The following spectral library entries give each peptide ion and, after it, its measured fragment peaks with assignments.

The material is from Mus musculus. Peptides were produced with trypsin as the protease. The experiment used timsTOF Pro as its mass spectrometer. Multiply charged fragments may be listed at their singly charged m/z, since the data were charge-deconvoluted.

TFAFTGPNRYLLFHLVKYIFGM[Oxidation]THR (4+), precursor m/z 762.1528
#1 3049.722:0.05
#2 3045.583:0.40 "precursor"
#3 3027.812:0.01
#4 3027.574:0.03
#5 2982.576:0.02
#6 2979.578:0.01
#7 2944.546:0.16 "y24"
#8 2799.477:0.02
#9 2797.471:1.00 "y23"
#10 2779.455:0.04 "y23-18"
#11 2733.470:0.12 "y23-64"
#12 2726.437:0.33 "y22"
#13 2662.435:0.04 "y22-64"
#14 2629.286:0.03
#15 2579.366:0.22 "y21"
#16 2564.321:0.01
#17 2560.360:0.02
#18 2515.374:0.02 "y21-64"
#19 2478.318:0.11 "y20"
#20 2421.296:0.01 "y19"
#21 2414.323:0.02 "y20-64"
#22 2401.316:0.01
#23 2289.219:0.02
#24 2287.929:0.02
#25 2282.209:0.07
#26 2034.127:0.02
#27 2006.101:0.01 "b17"
#28 1921.045:0.02
#29 1893.048:0.01
#30 1777.954:0.04 "y14"
#31 1757.974:0.03
#32 1703.943:0.01
#33 1664.868:0.02 "y13"
#34 1664.858:0.05
#35 1629.887:0.04
#36 1539.873:0.02
#37 1533.826:0.02
#38 1530.818:0.04
#39 1529.699:0.03
#40 1526.684:0.07
#41 1524.471:0.02
#42 1517.798:0.05 "y12"
#43 1502.819:0.03
#44 1417.737:0.06
#45 1389.739:0.03
#46 1380.744:0.03 "y11"
#47 1316.740:0.02 "y11-64"
#48 1267.645:0.06
#49 1201.634:0.02
#50 1168.590:0.03 "y9"
#51 1104.566:0.02
#52 1040.495:0.04 "y8"
#53 976.499:0.02 "y8-64"
#54 878.436:0.02
#55 867.417:0.01
#56 813.438:0.02 "y7-64"
#57 808.430:0.01
#58 706.391:0.01
#59 700.352:0.02 "y6-64"
#60 617.282:0.06 "y5"
#61 467.227:0.02 "b4"
#62 320.159:0.04 "b3"
#63 249.123:0.04 "b2"
#64 221.128:0.04 "a2"
Posterior probability: 99%